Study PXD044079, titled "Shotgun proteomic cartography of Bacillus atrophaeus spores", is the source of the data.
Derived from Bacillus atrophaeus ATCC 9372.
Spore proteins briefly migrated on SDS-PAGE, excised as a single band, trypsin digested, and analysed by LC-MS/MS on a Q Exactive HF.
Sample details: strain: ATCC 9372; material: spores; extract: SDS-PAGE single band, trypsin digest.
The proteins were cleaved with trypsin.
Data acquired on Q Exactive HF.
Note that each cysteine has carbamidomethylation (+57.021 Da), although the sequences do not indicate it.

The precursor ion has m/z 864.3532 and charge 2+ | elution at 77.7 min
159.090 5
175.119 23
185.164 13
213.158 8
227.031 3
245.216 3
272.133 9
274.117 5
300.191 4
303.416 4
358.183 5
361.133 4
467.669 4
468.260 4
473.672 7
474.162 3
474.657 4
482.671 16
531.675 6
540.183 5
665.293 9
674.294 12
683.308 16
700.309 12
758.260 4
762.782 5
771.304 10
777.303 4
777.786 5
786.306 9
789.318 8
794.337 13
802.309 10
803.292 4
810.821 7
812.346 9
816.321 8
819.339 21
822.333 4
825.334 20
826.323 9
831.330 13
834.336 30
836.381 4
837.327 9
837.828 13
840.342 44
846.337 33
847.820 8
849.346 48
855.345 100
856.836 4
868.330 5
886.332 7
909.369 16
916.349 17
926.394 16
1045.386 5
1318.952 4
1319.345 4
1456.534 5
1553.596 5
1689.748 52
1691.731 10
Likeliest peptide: VISWYDNESGYSNR with a calcium ion in place of two protons (+37.947 Da); the site is not settled
Probability correct: 90%
From protein: Glyceraldehyde-3-phosphate dehydrogenase (BATR1942_14955, A0ABM5M1G9) | Taxon: Bacillus atrophaeus | Precursor neutral mass: 1726.692 Da
Marked peaks:
159.090 5 immonium W
175.119 23 y1
185.164 13 a2
213.158 8 b2
227.031 3 unknown
245.216 3 unknown
272.133 9 y2-NH3
274.117 5 unknown
300.191 4 b3
303.416 4 unknown
358.183 5 y3-H2O
361.133 4 unknown
467.669 4 unknown
468.260 4 b4-H2O
473.672 7 unknown
474.162 3 unknown
474.657 4 unknown
482.671 16 unknown
531.675 6 y9-NH3++
540.183 5 y9++
665.293 9 y6-H2O
674.294 12 unknown
683.308 16 y6
700.309 12 unknown
758.260 4 unknown
762.782 5 unknown
771.304 10 unknown
777.303 4 unknown
777.786 5 unknown
786.306 9 unknown
789.318 8 unknown
794.337 13 y7-H2O
802.309 10 b6
803.292 4 unknown
810.821 7 unknown
812.346 9 y7
816.321 8 unknown
819.339 21 unknown
822.333 4 unknown
825.334 20 unknown
826.323 9 unknown
831.330 13 unknown
834.336 30 unknown
836.381 4 unknown
837.327 9 unknown
837.828 13 unknown
840.342 44 unknown
846.337 33 unknown
847.820 8 unknown
849.346 48 unknown
855.345 100 precursor-H2O++
856.836 4 unknown
868.330 5 unknown
886.332 7 unknown
909.369 16 y8-NH3
916.349 17 b7
926.394 16 y8
1045.386 5 b8
1318.952 4 unknown
1319.345 4 unknown
1456.534 5 unknown
1553.596 5 b13
1689.748 52 unknown
1691.731 10 unknown